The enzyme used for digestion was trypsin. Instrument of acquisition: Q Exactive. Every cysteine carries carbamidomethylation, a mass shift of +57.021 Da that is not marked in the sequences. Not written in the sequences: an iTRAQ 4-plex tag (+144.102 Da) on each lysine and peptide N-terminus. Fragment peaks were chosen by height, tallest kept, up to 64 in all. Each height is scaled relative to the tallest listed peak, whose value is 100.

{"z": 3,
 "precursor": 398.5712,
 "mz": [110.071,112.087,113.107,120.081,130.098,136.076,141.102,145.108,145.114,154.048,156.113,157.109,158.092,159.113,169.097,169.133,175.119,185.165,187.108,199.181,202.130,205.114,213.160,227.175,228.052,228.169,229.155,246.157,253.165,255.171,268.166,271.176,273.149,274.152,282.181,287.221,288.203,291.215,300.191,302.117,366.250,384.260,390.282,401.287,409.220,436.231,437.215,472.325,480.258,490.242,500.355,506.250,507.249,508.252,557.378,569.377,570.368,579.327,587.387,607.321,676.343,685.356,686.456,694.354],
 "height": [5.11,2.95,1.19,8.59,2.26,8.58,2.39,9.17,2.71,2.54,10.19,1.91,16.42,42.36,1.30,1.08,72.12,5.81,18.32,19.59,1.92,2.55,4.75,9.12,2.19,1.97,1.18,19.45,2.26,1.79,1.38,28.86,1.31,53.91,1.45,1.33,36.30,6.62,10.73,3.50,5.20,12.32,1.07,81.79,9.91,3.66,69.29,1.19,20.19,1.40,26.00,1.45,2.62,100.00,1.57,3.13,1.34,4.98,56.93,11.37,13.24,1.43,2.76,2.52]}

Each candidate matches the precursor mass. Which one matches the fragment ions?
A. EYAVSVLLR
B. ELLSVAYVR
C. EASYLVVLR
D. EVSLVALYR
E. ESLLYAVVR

A; EYAVSVLLR. The b and y ion matches total 11 for A, 2 for B, 3 for C, 2 for D and 2 for E.

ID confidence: secure
Annotated peaks: {"112.087": "Imm-R-NH3", "136.076": "Imm-Y", "145.108": "whole tag", "157.109": "y1-H2O", "158.092": "y1-NH3", "159.113": "int. VS-CO", "169.097": "int. VS-H2O", "175.119": "y1", "185.165": "int. VL-CO", "187.108": "int. VS", "199.181": "int. LL-CO", "213.160": "int. VL", "227.175": "int. LL", "246.157": "a1", "271.176": "y2-NH3", "274.152": "b1", "282.181": "int. SVL-H2O", "288.203": "y2", "300.191": "int. SVL", "384.260": "y3-NH3", "401.287": "y3", "409.220": "a2", "437.215": "b2", "480.258": "a3", "490.242": "b3-H2O", "500.355": "y4", "508.252": "b3", "569.377": "y5-H2O", "579.327": "a4", "587.387": "y5", "607.321": "b4", "676.343": "b5-H2O", "686.456": "y6", "694.354": "b5"}